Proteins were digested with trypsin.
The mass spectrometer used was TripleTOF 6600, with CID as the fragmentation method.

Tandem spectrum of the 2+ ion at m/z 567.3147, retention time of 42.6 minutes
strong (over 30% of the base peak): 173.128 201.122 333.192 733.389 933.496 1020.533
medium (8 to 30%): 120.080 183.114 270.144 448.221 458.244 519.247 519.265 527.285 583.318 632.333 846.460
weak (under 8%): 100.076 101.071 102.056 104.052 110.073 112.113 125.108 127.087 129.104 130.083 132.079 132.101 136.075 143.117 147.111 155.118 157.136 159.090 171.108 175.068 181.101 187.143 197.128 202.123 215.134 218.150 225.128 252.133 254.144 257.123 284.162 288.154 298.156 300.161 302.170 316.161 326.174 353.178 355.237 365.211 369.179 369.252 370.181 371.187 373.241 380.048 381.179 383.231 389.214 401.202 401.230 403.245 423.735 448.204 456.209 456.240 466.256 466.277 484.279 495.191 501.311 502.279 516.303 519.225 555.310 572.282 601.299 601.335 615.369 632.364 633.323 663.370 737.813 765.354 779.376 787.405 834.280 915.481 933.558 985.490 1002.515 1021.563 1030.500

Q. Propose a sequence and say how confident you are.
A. LSSITIADWK [99%]

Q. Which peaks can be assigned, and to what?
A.
  130.08 y1-NH3
  147.11 y1
  159.09 immonium W
  173.13 a2
  183.11 b2-H2O
  201.12 b2
  270.14 b3-H2O
  288.15 b3
  302.17 int. SIT
  316.16 y2-NH3
  333.19 y2
  373.24 a4
  383.23 b4-H2O
  401.20 int. TIAD
  401.23 b4
  423.74 y7^2
  448.22 y3
  458.24 y8-H2O^2
  484.28 b5-H2O
  502.28 b5
  519.27 y4
  615.37 b6
  632.33 y5
  733.39 y6
  846.46 y7
  915.48 y8-H2O
  933.50 y8
  1002.52 y9-H2O
  1020.53 y9

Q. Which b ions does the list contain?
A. b2, b3, b4, b5 and b6.